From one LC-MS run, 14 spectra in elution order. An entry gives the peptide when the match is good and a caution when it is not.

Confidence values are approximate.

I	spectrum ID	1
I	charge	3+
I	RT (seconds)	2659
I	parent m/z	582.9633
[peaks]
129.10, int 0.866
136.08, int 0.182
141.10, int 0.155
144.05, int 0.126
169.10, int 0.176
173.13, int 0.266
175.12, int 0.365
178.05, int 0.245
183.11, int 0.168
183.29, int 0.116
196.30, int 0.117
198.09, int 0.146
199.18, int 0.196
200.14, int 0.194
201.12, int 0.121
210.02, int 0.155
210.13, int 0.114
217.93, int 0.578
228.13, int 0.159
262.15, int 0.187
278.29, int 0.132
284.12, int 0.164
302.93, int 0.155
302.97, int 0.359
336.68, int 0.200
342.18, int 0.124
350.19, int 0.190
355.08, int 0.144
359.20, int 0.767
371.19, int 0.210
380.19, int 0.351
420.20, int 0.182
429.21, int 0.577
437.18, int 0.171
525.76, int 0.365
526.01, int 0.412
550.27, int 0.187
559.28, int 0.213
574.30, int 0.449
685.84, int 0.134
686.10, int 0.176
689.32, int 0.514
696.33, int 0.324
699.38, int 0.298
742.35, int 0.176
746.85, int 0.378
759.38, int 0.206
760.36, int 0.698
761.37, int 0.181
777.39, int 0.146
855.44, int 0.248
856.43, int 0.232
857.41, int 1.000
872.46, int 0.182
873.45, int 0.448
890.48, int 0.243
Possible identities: {"QVLPHDSLPAN[Deamidated]SQPSR": "very strong"}
Bonds covered: 9 of 15; Stretches of unproven order: Q1-V2, L3-S7, S12-Q13
Peak labels:
175.12 → y1
262.15 → y2
359.20 → y3
574.30 → y5
689.32 → y6
760.36 → y7
857.41 → y8
429.21 → y8^2+
228.13 → b2
777.39 → b7
890.48 → b8
342.18 → y3-NH3
742.35 → y7-H2O
420.20 → y8-H2O^2+
210.13 → b2-H2O
336.68 → b6-H2O^2+
759.38 → b7-H2O
380.19 → b7-H2O^2+
872.46 → b8-H2O
873.45 → b8-NH3
685.84 → b13-H2O^2+
200.14 → a2
141.10 → internal PA-CO
169.10 → internal PA
173.13 → internal SL-CO
183.11 → internal SL-H2O
201.12 → internal SL
284.12 → internal PAN[Deamidated]
437.18 → internal PHDS

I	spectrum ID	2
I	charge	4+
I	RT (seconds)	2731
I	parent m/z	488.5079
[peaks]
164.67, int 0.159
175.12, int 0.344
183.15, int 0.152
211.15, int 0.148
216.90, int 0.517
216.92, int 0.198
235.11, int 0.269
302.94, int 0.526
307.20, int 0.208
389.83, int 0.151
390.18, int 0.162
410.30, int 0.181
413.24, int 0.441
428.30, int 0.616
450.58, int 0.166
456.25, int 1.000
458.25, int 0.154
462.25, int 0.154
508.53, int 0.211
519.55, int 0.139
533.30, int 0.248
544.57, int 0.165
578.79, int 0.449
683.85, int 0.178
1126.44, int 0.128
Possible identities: {"LGENGLPISEDPDGPRKR picked at isotope +1": "strong"}
Bonds covered: 5 of 17; Stretches of unproven order: L1-L6, P7-I8, S9-D11, P12-D13, G14-K17
Peak labels:
175.12 → y1
307.20 → y5^2+
413.24 → y7^2+
578.79 → y10^2+
683.85 → y12^2+
456.25 → y12^3+

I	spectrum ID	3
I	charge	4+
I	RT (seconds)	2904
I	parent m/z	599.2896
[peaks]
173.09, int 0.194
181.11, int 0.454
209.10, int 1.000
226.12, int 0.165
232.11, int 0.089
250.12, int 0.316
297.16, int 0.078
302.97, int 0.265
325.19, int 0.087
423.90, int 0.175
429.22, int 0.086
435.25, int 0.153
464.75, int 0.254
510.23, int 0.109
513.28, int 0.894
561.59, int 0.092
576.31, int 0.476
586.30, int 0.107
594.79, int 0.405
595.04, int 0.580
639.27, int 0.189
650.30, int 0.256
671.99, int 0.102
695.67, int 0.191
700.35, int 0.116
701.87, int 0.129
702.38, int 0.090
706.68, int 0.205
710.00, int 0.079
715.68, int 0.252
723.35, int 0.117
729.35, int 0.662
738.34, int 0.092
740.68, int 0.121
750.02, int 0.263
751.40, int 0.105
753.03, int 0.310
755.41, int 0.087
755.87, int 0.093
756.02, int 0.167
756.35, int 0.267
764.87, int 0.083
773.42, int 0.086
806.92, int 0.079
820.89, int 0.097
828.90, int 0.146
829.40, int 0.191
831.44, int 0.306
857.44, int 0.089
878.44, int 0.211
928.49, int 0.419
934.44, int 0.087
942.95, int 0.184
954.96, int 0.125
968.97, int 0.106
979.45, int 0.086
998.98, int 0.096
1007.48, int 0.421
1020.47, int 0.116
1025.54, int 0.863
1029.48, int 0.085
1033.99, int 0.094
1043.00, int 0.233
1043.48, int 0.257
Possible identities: {"HATAEEVEEEERDRIPGPVCK": "very strong"}
Bonds covered: 12 of 20; Stretches of unproven order: E11-D13, R14-G17, P18-V19
Peak labels:
250.12 → y2
435.25 → y8^2+
423.90 → y11^3+
828.90 → y14^2+
878.44 → y15^2+
942.95 → y16^2+
1007.48 → y17^2+
671.99 → y17^3+
1043.00 → y18^2+
695.67 → y18^3+
729.35 → y19^3+
753.03 → y20^3+
209.10 → b2
510.23 → b5
639.27 → b6
738.34 → b7
650.30 → b17^3+
715.68 → b19^3+
750.02 → b20^3+
232.11 → y2-H2O
755.87 → y13-NH3^2+
934.44 → y16-NH3^2+
1033.99 → y18-H2O^2+
181.11 → a2
594.79 → p-H2O^4+
595.04 → p-NH3^4+
173.09 → internal AT
829.40 → y14^2+ M+1

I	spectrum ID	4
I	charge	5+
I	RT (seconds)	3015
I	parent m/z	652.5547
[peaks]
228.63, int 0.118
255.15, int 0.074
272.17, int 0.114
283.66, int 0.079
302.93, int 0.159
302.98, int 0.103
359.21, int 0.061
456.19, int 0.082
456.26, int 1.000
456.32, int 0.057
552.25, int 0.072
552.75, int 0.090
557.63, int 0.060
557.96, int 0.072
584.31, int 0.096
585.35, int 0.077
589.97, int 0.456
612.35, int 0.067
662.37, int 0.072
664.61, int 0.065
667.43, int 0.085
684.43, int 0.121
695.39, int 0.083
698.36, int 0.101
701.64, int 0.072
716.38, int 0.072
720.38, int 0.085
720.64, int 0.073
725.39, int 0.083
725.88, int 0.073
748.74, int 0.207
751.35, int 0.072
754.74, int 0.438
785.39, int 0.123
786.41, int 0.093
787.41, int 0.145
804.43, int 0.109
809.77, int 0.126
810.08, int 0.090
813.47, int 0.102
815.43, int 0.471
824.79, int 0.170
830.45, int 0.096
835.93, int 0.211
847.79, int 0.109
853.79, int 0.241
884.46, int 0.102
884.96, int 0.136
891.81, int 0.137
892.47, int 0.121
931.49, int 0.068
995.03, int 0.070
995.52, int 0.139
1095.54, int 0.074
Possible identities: {"KIEITVEPSQRPGTAINRSPSPISNQPSPR picked at isotope +2": "strong"}
Bonds covered: 12 of 29; Stretches of unproven order: K1-T5, P8-A15, I16-N17, R18-S21, P22-I23, P29-R30
Peak labels:
272.17 → y2
359.21 → y3
456.26 → y4
228.63 → y4^2+
584.31 → y5
698.36 → y6
785.39 → y7
995.52 → y9
815.43 → y23^3+
585.35 → b5
684.43 → b6
813.47 → b7
804.43 → b15^2+
612.35 → b17^3+
754.74 → b21^3+
824.79 → b23^3+
853.79 → b24^3+
891.81 → b25^3+
255.15 → y2-NH3
283.66 → y5-H2O^2+
931.49 → y18-NH3^2+

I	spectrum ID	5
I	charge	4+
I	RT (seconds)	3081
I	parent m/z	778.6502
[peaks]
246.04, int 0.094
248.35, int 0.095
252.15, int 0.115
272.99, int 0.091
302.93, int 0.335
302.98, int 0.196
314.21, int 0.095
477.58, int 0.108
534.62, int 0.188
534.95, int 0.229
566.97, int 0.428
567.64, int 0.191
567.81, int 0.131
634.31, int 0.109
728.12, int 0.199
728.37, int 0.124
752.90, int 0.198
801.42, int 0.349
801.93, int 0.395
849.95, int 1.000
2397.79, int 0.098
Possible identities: {"LLSMPGAQGAAAAGSEPPPATTSPEGQPKVHR picked at isotope +1": "weak"}
Peak labels:
567.81 → y10^2+
752.90 → y14^2+
801.42 → y15^2+
534.62 → y15^3+
849.95 → y16^2+
566.97 → y16^3+
314.21 → b3
534.95 → y15^3+ M+1
801.93 → y15^2+ M+1

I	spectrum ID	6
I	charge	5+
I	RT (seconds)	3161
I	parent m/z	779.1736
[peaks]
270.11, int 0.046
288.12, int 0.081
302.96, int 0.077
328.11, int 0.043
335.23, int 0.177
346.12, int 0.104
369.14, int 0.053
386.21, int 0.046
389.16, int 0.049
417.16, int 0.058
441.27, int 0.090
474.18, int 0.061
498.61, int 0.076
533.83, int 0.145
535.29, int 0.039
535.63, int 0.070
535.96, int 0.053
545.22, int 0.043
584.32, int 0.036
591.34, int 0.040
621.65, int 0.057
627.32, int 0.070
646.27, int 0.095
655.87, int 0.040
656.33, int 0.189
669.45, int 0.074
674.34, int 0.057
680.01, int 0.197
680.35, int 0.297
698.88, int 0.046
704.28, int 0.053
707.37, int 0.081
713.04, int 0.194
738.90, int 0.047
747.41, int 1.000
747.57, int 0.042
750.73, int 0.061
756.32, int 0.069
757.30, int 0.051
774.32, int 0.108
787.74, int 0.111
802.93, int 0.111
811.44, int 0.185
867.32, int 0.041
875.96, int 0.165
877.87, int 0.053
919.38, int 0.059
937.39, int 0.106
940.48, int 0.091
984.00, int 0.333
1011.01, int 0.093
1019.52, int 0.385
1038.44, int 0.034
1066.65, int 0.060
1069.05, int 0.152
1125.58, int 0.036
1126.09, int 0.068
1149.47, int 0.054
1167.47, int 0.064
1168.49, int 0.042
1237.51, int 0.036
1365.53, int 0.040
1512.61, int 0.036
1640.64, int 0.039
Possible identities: {"SEATQEQYTESEEQLVASEEQPSQDGKPDLPKRR picked at isotope +2": "very strong"}
Bonds covered: 21 of 33; Stretches of unproven order: S1-A3, Q5-E6, S11-E13, S23-Q24, G26-K27, P28-D29, L30-R34
Peak labels:
669.45 → y5
335.23 → y5^2+
441.27 → y7^2+
1066.65 → y9
533.83 → y9^2+
591.34 → y10^2+
698.88 → y12^2+
747.41 → y13^2+
498.61 → y13^3+
811.44 → y14^2+
875.96 → y15^2+
940.48 → y16^2+
627.32 → y16^3+
984.00 → y17^2+
656.33 → y17^3+
1019.52 → y18^2+
680.01 → y18^3+
1069.05 → y19^2+
713.04 → y19^3+
1125.58 → y20^2+
750.73 → y20^3+
288.12 → b3
389.16 → b4
646.27 → b6
774.32 → b7
937.39 → b8
1038.44 → b9
1167.47 → b10
1512.61 → b13
1640.64 → b14
738.90 → y13-NH3^2+
802.93 → y14-NH3^2+
1011.01 → y18-NH3^2+
270.11 → b3-H2O
756.32 → b7-H2O
757.30 → b7-NH3
919.38 → b8-H2O
1149.47 → b10-H2O
1365.53 → b12-H2O
328.11 → internal ESE-H2O
346.12 → internal ESE
417.16 → internal ASEE
474.18 → internal SEEQ
680.35 → y18^3+ M+1
1126.09 → y20^2+ M+1

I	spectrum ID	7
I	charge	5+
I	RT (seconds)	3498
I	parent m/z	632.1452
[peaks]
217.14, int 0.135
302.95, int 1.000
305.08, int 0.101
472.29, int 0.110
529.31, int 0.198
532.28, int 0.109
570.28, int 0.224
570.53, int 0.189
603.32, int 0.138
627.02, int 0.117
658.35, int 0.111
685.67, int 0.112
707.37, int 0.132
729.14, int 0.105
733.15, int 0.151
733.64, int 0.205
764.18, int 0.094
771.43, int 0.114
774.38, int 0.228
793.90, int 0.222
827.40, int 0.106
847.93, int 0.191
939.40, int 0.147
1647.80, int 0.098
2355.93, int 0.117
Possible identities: {"ILEIGKKHGITELHPDVVSYVSHATQQR picked at isotope +1": "weak"}
Peak labels:
532.28 → y4
603.32 → y5
827.40 → y7
793.90 → y14^2+

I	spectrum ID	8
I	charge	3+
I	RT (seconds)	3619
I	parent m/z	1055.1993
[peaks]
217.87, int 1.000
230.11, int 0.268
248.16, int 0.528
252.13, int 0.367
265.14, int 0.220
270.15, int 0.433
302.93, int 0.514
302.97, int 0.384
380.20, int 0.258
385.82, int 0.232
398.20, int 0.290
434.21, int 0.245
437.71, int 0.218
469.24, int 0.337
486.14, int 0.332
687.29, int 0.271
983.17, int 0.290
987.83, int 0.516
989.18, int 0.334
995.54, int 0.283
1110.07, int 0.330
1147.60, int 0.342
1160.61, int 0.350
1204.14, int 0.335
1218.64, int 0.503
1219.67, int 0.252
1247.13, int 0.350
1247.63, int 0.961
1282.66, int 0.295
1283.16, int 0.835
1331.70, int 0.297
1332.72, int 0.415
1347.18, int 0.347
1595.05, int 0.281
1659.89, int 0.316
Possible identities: {"EAPATQASSTTQ[Deamidated]LTDTQVLAAENKSLAADTK picked at isotope +1": "weak", "EAPATQASSTTQLTDTQ[Deamidated]VLAAENKSLAADTK picked at isotope +1": "very weak", "EAPATQASSTTQLTDTQVLAAENKSLAADTK picked at isotope +2": "very weak"}
Peak labels, taking the likeliest candidate:
248.16 → y2
1147.60 → y11
1218.64 → y12
1331.70 → y13
1659.89 → y16
1110.07 → y21^2+
1160.61 → y22^2+
1247.63 → y24^2+
1283.16 → y25^2+
1347.18 → y26^2+
270.15 → a3
398.20 → internal PATQ
469.24 → internal PATQA
1332.72 → y13 M+1

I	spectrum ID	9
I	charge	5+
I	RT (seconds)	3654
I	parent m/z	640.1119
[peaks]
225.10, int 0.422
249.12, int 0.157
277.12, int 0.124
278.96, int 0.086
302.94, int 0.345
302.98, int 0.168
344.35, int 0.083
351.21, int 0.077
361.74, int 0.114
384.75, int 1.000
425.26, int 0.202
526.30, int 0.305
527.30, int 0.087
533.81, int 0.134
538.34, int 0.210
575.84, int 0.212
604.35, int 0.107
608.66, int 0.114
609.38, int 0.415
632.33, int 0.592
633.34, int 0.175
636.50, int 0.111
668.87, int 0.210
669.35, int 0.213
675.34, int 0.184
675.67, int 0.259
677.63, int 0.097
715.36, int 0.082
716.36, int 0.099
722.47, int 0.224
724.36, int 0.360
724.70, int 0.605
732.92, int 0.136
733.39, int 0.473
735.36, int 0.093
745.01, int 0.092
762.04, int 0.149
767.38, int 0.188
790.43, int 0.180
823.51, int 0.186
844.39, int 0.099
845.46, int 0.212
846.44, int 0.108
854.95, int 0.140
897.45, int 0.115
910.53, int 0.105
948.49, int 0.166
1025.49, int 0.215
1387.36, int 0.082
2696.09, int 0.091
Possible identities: {"SHTGEKPYGC[Carbamidomethyl]NEC[Carbamidomethyl]GKAFSQFSTLALHLR picked at isotope +1": "strong"}
Bonds covered: 6 of 27; Stretches of unproven order: S1-H2, T3-S21, H26-R28
Peak labels:
425.26 → y3
538.34 → y4
609.38 → y5
722.47 → y6
361.74 → y6^2+
823.51 → y7
225.10 → b2
636.50 → p-NH3^5+

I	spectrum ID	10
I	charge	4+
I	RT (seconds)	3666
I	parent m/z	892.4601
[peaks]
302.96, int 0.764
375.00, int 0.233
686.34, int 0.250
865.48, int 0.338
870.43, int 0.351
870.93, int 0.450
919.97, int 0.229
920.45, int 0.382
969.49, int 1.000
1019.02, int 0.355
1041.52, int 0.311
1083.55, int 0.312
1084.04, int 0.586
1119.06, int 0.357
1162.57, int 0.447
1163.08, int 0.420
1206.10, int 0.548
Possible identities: {"GGKTVNELQNLSSAEVVVPRDQTPDENDQVVVK picked at isotope +2": "strong"}
Bonds covered: 10 of 32; Stretches of unproven order: G1-E7, L8-N10, P19-K33
Peak labels:
870.43 → y15^2+
919.97 → y16^2+
969.49 → y17^2+
1019.02 → y18^2+
1083.55 → y19^2+
1119.06 → y20^2+
1162.57 → y21^2+
1206.10 → y22^2+
686.34 → b7
1041.52 → b10
870.93 → y15^2+ M+1

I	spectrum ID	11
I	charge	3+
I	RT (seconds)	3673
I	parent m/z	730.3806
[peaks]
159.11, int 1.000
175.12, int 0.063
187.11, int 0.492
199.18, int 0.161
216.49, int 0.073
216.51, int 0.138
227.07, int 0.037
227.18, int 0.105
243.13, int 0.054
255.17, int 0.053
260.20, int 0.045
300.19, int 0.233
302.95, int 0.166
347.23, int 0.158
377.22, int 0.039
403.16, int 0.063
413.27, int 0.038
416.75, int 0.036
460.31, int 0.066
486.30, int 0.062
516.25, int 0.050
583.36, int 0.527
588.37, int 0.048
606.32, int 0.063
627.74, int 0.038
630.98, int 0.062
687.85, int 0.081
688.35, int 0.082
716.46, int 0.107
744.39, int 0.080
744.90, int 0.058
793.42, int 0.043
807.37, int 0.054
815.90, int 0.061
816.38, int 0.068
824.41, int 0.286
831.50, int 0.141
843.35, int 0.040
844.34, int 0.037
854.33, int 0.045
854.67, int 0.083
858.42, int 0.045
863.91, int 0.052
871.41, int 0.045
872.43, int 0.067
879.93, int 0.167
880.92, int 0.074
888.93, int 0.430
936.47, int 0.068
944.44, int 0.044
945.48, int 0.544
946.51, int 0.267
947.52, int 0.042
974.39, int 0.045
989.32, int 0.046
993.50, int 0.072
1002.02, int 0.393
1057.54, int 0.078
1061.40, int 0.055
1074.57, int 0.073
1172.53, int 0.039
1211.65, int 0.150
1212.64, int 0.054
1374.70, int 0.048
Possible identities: {"SVILEC[Carbamidomethyl]LYHQN[Deamidated]DKQISIK": "very strong"}
Bonds covered: 15 of 17; Stretches of unproven order: S1-V2, I17-K18
Peak labels:
260.20 → y2
347.23 → y3
460.31 → y4
588.37 → y5
716.46 → y6
831.50 → y7
946.51 → y8
1074.57 → y9
1211.65 → y10
606.32 → y10^2+
1374.70 → y11
687.85 → y11^2+
744.39 → y12^2+
824.41 → y13^2+
888.93 → y14^2+
945.48 → y15^2+
1002.02 → y16^2+
187.11 → b2
300.19 → b3
413.27 → b4
1057.54 → y9-NH3
815.90 → y13-NH3^2+
879.93 → y14-H2O^2+
936.47 → y15-H2O^2+
993.50 → y16-NH3^2+
159.11 → a2
199.18 → internal IL-CO
227.18 → internal IL
243.13 → internal LE
403.16 → internal LEC[Carbamidomethyl]
516.25 → internal ILEC[Carbamidomethyl]
688.35 → y11^2+ M+1

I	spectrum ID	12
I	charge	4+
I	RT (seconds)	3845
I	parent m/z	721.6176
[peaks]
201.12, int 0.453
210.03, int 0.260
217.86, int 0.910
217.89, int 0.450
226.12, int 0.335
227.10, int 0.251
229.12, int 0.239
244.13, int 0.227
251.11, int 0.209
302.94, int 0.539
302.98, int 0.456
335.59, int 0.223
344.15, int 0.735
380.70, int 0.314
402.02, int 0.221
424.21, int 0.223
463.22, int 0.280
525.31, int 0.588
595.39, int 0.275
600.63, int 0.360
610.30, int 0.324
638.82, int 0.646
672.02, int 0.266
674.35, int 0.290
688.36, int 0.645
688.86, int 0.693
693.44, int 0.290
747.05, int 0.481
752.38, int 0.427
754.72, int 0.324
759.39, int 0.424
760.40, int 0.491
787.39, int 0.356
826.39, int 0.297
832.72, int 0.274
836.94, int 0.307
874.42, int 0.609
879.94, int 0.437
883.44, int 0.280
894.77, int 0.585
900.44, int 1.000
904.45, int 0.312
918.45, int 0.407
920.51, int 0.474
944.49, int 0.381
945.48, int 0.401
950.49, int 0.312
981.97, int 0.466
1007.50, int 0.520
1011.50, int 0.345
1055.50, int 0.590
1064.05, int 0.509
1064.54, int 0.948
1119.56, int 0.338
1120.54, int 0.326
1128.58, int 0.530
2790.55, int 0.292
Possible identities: {"IHIFN[Deamidated]ERPGKDPEKPEASM[Oxidation]EVKGQK picked at isotope +2": "very weak", "IHIFNERPGKDPEKPEASM[Oxidation]EVKGQK picked at isotope +3": "very weak", "LASIKAEADKIYSFTDNAPSPSIGGSSR picked at isotope +1": "very weak"}
Peak labels, taking the likeliest candidate:
610.30 → y11^2+
674.35 → y12^2+
1064.05 → y19^2+
1128.58 → y20^2+
904.45 → y8-H2O
900.44 → y16-NH3^2+
1119.56 → y20-H2O^2+

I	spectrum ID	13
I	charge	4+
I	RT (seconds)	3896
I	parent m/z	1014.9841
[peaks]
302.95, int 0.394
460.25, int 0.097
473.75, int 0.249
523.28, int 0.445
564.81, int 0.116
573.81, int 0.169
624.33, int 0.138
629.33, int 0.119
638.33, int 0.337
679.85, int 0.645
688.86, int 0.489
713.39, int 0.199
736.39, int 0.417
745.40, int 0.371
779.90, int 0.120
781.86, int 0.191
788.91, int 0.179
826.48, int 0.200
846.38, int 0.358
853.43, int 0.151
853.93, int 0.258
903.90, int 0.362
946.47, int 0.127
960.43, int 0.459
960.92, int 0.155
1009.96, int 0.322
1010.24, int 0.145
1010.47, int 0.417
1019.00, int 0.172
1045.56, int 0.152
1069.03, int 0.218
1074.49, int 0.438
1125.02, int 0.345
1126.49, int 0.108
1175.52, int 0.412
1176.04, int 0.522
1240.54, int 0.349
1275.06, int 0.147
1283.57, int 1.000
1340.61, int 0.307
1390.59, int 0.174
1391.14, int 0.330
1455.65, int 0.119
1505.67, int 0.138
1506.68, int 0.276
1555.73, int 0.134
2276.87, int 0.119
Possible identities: {"RKHHNSSVVTETISETTEVLDEPFEDSDSERPMPR picked at isotope +2": "strong"}
Bonds covered: 15 of 34; Stretches of unproven order: R1-V8, T17-E18, P23-D26, S27-R35
Peak labels:
1074.49 → y9
781.86 → y13^2+
846.38 → y14^2+
903.90 → y15^2+
960.43 → y16^2+
1009.96 → y17^2+
1125.02 → y19^2+
1175.52 → y20^2+
1283.57 → y22^2+
1505.67 → y26^2+
473.75 → b8^2+
1045.56 → b9
523.28 → b9^2+
573.81 → b10^2+
638.33 → b11^2+
688.86 → b12^2+
745.40 → b13^2+
788.91 → b14^2+
853.43 → b15^2+
1019.00 → b18^2+
1275.06 → y22-NH3^2+
564.81 → b10-H2O^2+
629.33 → b11-H2O^2+
679.85 → b12-H2O^2+
736.39 → b13-H2O^2+
779.90 → b14-H2O^2+
1010.47 → b18-NH3^2+
1010.24 → p-NH3^4+
853.93 → b15^2+ M+1

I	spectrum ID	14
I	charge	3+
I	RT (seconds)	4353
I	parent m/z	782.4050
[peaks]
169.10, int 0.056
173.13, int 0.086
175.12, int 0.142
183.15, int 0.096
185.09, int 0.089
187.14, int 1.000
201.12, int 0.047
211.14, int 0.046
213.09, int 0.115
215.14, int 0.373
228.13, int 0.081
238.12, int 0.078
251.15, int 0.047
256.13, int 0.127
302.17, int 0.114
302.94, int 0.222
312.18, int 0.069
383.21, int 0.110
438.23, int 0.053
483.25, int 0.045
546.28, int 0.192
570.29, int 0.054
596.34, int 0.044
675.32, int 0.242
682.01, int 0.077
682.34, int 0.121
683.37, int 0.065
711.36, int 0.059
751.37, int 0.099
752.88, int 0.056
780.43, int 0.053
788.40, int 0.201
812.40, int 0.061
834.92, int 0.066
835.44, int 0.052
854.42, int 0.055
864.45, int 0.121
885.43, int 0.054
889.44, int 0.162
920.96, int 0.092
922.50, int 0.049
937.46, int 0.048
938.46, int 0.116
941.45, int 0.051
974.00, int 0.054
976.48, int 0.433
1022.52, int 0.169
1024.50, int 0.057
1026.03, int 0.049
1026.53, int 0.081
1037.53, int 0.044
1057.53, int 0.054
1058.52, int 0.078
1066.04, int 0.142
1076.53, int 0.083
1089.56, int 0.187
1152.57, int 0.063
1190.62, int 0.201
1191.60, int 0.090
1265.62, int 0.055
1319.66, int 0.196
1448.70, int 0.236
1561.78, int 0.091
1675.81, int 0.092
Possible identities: {"TISPASLNLEETLSTLEYAHR": "very strong"}
Bonds covered: 18 of 20; Stretches of unproven order: T1-I2, S6-L7
Peak labels:
175.12 → y1
312.18 → y2
383.21 → y3
546.28 → y4
675.32 → y5
788.40 → y6
889.44 → y7
976.48 → y8
1089.56 → y9
1190.62 → y10
1319.66 → y11
1448.70 → y12
1561.78 → y13
1675.81 → y14
938.46 → y16^2+
974.00 → y17^2+
1022.52 → y18^2+
682.01 → y18^3+
1066.04 → y19^2+
215.14 → b2
302.17 → b3
1057.53 → y19-NH3^2+
187.14 → a2
169.10 → internal PA
173.13 → internal IS-CO
185.09 → internal SP
201.12 → internal IS
228.13 → internal LN
238.12 → internal SPA-H2O
256.13 → internal SPA
483.25 → internal PASLN
596.34 → internal PASLNL
682.34 → y18^3+ M+1

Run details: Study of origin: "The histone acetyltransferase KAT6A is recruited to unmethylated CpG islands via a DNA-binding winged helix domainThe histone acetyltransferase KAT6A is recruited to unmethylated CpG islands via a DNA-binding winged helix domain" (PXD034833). The material is from Homo sapiens. Affinity purification–mass spectrometry to identify interaction partners of the histone acetyltransferase KAT6A. FLAG-HA-tagged wild-type KAT6A, a winged helix WH1 KQ-AA DNA-binding mutant and a FLAG-HA-GFP control were stably expressed in HEK293 cells and immunoprecipitated, in biological triplicates. Sample details: strain: HEK293; material: cells; extract: FLAG immunoprecipitation. Enzyme: trypsin. The fragmentation method was HCD, and the measurements were made on Q Exactive HF.